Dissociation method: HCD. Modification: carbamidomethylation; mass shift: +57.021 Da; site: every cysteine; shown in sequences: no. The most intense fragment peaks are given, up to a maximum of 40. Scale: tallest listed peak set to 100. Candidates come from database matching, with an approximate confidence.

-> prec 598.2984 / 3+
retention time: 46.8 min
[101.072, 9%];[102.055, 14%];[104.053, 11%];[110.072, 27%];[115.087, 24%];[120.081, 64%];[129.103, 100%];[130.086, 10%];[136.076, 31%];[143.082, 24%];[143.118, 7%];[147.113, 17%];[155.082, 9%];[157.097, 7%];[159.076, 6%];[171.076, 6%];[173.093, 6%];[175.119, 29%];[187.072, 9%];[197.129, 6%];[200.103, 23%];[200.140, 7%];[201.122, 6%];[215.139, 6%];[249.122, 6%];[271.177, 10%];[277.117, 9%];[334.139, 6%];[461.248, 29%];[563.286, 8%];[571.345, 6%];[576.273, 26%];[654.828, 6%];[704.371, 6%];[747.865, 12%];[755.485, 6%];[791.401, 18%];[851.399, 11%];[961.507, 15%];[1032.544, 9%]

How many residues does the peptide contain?
Its length is 18 residues.

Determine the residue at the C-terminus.
Arginine [R].

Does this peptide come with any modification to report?
Yes, it carries deamidation on N14.

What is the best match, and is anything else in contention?
AAGVGEFEAGISKN(deam)GQTR (prob. 0.99)

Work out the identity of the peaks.
101.07: immonium Q, 102.06: immonium E, 115.09: a2, 120.08: immonium F, 129.10: GV-28 internal, 143.08: b2, 157.10: GV internal, 159.08: GE-28 internal, 175.12: y1, 187.07: GE internal, 200.10: b3, 201.12: IS internal, 249.12: EF-28 internal, 277.12: EF internal, 334.14: GEF internal, 461.25: y4, 576.27: y5, 654.83: y12^2, 704.37: y6, 747.87: y14^2, 791.40: y7, 961.51: y9, 1032.54: y10

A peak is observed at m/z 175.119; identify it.
m/z 175.119: y1, the last residue (R), charge 1+.

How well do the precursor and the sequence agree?
The calculated m/z comes out at 598.2990, for an error of -1.0 ppm.

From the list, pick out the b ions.
b2 and b3.